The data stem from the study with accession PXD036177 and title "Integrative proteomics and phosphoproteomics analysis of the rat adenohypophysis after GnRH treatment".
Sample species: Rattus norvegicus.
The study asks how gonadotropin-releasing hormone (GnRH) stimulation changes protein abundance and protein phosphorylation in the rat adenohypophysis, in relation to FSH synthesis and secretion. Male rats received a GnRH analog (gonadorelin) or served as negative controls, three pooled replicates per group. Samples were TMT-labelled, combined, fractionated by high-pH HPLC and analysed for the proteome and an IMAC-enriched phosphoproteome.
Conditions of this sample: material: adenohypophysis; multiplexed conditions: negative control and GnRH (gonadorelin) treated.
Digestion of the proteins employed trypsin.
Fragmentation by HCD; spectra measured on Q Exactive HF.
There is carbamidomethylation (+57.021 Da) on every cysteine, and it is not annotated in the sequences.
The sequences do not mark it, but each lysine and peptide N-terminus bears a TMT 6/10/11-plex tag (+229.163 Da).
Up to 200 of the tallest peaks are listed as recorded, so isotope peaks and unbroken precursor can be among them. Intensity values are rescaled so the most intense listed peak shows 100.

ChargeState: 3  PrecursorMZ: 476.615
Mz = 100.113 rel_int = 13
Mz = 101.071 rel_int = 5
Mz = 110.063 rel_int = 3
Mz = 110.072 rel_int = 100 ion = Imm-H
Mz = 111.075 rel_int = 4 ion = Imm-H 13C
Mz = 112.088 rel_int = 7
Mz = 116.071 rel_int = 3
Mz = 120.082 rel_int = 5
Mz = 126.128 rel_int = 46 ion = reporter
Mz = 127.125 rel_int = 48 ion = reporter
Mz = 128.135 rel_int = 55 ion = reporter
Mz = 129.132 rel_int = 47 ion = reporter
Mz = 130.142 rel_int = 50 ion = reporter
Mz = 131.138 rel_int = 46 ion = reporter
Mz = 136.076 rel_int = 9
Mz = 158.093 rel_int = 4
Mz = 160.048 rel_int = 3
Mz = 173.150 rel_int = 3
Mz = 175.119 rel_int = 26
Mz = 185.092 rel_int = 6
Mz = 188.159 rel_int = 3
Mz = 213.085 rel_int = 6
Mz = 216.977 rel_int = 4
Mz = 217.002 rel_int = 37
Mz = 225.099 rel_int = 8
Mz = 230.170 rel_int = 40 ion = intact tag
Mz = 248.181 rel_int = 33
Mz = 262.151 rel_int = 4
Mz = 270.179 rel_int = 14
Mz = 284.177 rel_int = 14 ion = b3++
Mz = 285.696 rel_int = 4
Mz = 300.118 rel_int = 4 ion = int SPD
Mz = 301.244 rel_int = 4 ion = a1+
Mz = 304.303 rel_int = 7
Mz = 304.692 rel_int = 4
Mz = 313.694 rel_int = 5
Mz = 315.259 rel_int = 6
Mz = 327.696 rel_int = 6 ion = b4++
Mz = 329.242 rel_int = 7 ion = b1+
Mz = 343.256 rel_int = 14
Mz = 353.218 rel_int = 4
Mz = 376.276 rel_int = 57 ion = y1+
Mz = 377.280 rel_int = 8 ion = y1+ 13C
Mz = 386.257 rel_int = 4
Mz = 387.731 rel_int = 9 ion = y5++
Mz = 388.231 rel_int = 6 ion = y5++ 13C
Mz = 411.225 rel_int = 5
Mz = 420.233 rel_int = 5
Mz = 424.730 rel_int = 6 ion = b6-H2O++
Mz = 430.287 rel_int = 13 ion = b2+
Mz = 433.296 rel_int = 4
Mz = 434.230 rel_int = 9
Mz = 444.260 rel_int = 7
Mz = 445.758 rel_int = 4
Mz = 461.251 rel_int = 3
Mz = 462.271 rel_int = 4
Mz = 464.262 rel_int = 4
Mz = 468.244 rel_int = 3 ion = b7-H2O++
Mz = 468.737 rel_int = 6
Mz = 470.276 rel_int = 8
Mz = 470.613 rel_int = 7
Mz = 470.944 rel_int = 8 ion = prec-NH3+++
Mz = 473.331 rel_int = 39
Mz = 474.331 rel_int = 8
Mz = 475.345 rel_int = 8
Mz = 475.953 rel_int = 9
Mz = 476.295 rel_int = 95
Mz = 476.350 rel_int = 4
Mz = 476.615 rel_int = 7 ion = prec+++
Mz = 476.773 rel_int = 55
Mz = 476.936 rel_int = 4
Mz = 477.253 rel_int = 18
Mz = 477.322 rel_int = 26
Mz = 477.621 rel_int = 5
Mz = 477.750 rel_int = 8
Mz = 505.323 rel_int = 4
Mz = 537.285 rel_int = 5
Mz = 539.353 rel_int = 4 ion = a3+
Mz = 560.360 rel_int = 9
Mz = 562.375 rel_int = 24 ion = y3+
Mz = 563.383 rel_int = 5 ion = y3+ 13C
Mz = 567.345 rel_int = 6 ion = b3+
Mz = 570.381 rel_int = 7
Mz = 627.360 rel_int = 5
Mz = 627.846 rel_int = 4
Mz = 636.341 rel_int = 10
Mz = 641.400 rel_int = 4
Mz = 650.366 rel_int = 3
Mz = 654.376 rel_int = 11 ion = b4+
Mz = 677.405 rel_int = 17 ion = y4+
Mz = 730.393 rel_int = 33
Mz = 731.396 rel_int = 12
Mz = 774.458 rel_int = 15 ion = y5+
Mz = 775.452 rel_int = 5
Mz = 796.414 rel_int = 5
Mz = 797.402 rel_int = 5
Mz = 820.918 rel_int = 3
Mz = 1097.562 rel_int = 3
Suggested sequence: VTHSPDSVK
Probability correct: 99%
Monoisotopic mass: 1426.8186 Da
Source protein: Probable JmjC domain-containing histone demethylation protein 2C (Jmjd1c, A0A8I5ZN85)
Organism: Rattus norvegicus
Precursor neutral mass: 1426.823 Da